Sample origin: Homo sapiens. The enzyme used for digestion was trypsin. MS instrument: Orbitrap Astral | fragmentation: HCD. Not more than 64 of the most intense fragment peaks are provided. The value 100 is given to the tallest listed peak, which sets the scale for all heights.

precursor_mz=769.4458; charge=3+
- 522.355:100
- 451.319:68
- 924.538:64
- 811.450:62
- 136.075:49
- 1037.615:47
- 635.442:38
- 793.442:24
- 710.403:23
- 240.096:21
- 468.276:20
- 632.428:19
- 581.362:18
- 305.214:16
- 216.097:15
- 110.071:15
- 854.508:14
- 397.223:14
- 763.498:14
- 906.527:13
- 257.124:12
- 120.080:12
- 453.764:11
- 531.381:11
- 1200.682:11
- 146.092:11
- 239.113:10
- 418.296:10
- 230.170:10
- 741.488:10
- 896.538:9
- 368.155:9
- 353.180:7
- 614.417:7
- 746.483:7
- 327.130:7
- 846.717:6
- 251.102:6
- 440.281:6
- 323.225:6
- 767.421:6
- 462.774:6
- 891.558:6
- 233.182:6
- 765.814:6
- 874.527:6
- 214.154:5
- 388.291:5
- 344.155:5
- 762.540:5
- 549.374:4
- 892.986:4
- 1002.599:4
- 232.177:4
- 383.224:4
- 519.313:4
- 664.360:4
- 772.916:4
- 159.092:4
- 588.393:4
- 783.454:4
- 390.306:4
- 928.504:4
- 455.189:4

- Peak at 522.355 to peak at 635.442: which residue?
  A residue mass of 113.084, that of leucine or isoleucine (L/I), matches the observed gap of 113.087.

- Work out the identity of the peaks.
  {"imm(Y)": 136.075, "internal SQ": 216.097, "internal YS": 251.102, "internal QQ": 257.124, "cleaved tag": 305.214, "internal SQQ": 344.155, "a1": 440.281, "y1": 451.319, "b1": 468.276, "y2": 522.355, "b2": 581.362, "y3": 635.442, "b3": 710.403, "y4": 763.498, "a4": 783.454, "b4-H2O": 793.442, "b4": 811.450, "y5-NH3": 874.527, "y5": 891.558, "a5": 896.538, "b5-H2O": 906.527, "b5": 924.538, "b6": 1037.615, "b7": 1200.682}

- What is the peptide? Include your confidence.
  [+304.2071]-YLETLLYSQQQLAK[+304.2071]
ID confidence: secure, 99%

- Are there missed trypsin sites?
  No site was missed.

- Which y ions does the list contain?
  y1, y2, y3, y4 and y5.